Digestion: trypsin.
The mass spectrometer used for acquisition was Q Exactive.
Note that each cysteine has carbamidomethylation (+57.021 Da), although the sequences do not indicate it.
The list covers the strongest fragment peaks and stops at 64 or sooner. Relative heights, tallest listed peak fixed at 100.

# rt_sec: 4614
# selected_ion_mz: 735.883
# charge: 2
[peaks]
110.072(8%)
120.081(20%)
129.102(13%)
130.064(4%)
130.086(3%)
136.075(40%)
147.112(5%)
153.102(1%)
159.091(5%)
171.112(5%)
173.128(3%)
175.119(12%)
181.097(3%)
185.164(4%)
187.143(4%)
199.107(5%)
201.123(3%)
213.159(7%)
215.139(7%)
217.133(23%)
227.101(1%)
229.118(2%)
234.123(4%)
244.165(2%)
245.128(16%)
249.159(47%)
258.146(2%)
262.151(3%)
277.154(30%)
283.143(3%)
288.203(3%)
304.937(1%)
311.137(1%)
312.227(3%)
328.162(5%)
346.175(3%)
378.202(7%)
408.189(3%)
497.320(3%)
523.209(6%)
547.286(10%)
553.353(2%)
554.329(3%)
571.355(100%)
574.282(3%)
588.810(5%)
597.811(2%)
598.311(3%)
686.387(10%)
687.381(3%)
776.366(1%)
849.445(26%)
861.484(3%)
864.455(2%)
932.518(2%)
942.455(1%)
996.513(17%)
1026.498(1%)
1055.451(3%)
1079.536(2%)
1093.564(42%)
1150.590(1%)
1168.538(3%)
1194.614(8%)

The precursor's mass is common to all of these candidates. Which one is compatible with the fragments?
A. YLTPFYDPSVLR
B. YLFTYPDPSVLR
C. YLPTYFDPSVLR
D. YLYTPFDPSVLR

A: YLTPFYDPSVLR. Matched fragment ions of the b and y series: 12 for A, 7 for B, 8 for C and 7 for D.

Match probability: 99%
Ions assigned: 120.081 = imm F, 136.075 = imm Y, 171.112 = int. TP-28, 175.119 = y1, 181.097 = int. TP-18, 185.164 = int. VL-28, 187.143 = int. LT-28, 199.107 = int. TP, 213.159 = int. VL, 215.139 = int. LT, 217.133 = int. PF-28, 245.128 = int. PF, 249.159 = a2, 277.154 = b2, 283.143 = int. FY-28, 288.203 = y2, 311.137 = int. FY, 328.162 = int. TPF-18, 346.175 = int. TPF, 378.202 = b3, 408.189 = int. PFY, 547.286 = y9^2, 554.329 = y5-17, 571.355 = y5, 588.810 = y10-18^2, 597.811 = y10^2, 598.311 = y10^2 isotope, 686.387 = y6, 849.445 = y7, 996.513 = y8, 1093.564 = y9, 1194.614 = y10